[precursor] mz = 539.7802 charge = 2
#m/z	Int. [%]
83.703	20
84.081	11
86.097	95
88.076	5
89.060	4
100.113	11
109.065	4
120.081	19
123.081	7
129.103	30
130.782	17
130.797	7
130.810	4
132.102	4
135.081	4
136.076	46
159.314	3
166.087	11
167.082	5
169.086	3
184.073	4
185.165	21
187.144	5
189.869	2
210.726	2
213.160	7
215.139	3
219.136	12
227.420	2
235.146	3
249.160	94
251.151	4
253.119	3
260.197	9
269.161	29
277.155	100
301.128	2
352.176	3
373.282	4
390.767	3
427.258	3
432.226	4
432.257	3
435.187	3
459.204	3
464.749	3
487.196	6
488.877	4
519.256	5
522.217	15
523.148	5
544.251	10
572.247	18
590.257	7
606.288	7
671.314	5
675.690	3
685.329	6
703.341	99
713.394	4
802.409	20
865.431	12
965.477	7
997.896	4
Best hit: IYVPSSYHL
Confidence in the match: almost certain
Close rivals: nothing close
Chemical formula: C52H75N11O14
Precursor error: -3.4 ppm
Bond coverage: 8 of 8
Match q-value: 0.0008
Source protein: SMC5-SMC6 complex localization factor protein 2 (SLF2, Q8IX21)
Protein positions: 149-157
Organism: Homo sapiens
Residues whose order the peaks leave open: none
Peaks accounted for: y1 (132.102), y2 (269.161), y3 (432.226), y4 (519.256), y5 (606.288), y6 (703.341), y6(2+) (352.176), y7 (802.409), y8 (965.477), b2 (277.155), y2-H2O (251.151), y6-H2O (685.329), a2 (249.160), internal YH (301.128), internal PSSY (435.187), internal PSSYH (572.247), Imm-L/I (86.097), Imm-Y (136.076)

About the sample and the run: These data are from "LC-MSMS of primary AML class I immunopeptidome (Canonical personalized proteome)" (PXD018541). The sample was sourced from Homo sapiens. These peptides were analyzed without prior protease digestion. Data were collected on Q Exactive HF.